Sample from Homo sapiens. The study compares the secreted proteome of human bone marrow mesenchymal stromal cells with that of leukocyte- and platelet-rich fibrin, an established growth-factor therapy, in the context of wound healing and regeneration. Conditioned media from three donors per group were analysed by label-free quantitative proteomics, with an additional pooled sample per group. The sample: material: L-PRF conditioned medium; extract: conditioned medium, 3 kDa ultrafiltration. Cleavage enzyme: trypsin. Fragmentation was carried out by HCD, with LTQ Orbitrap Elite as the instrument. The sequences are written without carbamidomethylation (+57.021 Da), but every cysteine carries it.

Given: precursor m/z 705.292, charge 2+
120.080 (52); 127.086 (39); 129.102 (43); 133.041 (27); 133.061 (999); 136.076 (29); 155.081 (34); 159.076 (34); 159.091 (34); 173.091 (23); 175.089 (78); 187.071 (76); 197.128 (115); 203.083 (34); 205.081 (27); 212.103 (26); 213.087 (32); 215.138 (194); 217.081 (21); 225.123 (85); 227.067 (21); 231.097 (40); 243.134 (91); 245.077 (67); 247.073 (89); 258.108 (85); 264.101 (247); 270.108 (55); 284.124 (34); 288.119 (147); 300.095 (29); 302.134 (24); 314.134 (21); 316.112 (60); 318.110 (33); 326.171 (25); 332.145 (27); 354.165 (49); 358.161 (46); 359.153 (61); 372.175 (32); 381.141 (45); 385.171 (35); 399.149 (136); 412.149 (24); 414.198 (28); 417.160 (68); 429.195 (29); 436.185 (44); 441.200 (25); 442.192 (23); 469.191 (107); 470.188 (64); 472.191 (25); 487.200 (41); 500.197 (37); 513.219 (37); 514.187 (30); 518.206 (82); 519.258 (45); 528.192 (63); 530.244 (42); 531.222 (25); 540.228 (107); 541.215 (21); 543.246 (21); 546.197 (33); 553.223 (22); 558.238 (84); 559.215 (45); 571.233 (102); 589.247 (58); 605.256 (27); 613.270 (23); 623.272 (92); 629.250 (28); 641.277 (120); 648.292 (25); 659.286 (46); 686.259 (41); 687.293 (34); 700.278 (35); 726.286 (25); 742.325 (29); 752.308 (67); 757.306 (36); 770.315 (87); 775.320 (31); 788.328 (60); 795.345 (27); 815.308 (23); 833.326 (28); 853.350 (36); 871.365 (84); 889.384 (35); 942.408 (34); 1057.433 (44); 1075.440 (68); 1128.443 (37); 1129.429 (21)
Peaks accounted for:
* 133.061 = y1+ +N
* 264.101 = y2+ +M
* 243.134 = b2+ +EL
* 372.175 = b3+ +E
* 487.200 = b4+ +D
* 558.238 = b5+ +A
* 659.286 = b6+ +T
* 788.328 = b7+ +E
* 889.384 = b8+ +T
* 1075.440 = b10+ +AD
* 247.073 = y2-NH3+
* 318.110 = y3-NH3+
* 225.123 = b2-H2O+
* 354.165 = b3-H2O+
* 469.191 = b4-H2O+
* 540.228 = b5-H2O+
* 641.277 = b6-H2O+
* 770.315 = b7-H2O+
* 871.365 = b8-H2O+
* 942.408 = b9-H2O+
* 1057.433 = b10-H2O+
* 215.138 = a2+
* 530.244 = a5+
* 155.081 = int AT-H2O
* 159.076 = int DA-CO
* 173.091 = int AT
* 175.089 = int AM-CO
* 187.071 = int DA
* 203.083 = int AM
* 213.087 = int TE-H2O
* 217.081 = int ED-CO
* 227.067 = int ED-H2O
* 231.097 = int TE
* 245.077 = int ED
* 258.108 = int ADA
* 270.108 = int DAT-H2O
* 284.124 = int ATE-H2O
* 288.119 = int DAT
* 302.134 = int ATE
* 314.134 = int TET-H2O
* 316.112 = int EDA
* 332.145 = int TET
* 358.161 = int LED
* 359.153 = int TADA
* 417.160 = int EDAT
* 429.195 = int LEDA
Interpretation: ELEDATETADAMN
Confidence: 99%
Mods: none | Calculated mass: 1408.5664 Da | Explained intensity: 64% | Bonds covered: 10 of 12 | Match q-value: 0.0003 | Source protein: Myosin-9 (MYH9, P35579) | Position in protein: 1899-1911 | Order not fixed by the main ion series: E1-L2, A9-D10